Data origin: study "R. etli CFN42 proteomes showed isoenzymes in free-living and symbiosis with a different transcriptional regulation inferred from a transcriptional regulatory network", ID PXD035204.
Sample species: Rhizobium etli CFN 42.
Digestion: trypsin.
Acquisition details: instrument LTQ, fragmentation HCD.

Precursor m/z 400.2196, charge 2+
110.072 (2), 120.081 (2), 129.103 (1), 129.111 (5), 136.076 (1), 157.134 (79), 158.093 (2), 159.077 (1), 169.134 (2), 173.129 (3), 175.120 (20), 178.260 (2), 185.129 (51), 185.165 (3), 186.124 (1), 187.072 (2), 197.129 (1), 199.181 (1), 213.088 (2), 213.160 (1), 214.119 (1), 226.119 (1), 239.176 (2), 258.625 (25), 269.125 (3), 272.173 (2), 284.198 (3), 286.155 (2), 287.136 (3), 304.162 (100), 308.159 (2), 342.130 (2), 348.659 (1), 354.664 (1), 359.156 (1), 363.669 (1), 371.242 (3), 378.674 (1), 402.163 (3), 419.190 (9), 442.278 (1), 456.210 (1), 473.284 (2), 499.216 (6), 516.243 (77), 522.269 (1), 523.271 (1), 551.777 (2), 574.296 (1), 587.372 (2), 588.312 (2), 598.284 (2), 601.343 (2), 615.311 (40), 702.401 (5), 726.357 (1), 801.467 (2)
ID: AIVPDER, very strong
Modified residues: none
Formula: C34H58N10O12
Matched intensity: 87%
Bond coverage: 5 of 6
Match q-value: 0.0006
Protein: Molybdenum cofactor biosynthesis protein B (moaB, Q2KBV3)
Position in protein: 50-56
Order not shown by the fragments: A1-I2
Identified fragments: [(175.12, "y1 +R"), (304.16, "y2 +E"), (419.19, "y3 +D"), (516.24, "y4 +P"), (258.63, "y4^2"), (615.31, "y5 +V"), (308.16, "y5^2"), (185.13, "b2 +AI"), (284.20, "b3 +V"), (158.09, "y1-NH3"), (286.16, "y2-H2O"), (287.14, "y2-NH3"), (402.16, "y3-NH3"), (499.22, "y4-NH3"), (598.28, "y5-NH3"), (157.13, "a2"), (169.13, "internal VP-CO"), (185.17, "internal IV-CO"), (197.13, "internal VP"), (213.09, "internal PD"), (213.16, "internal IV"), (342.13, "internal PDE")]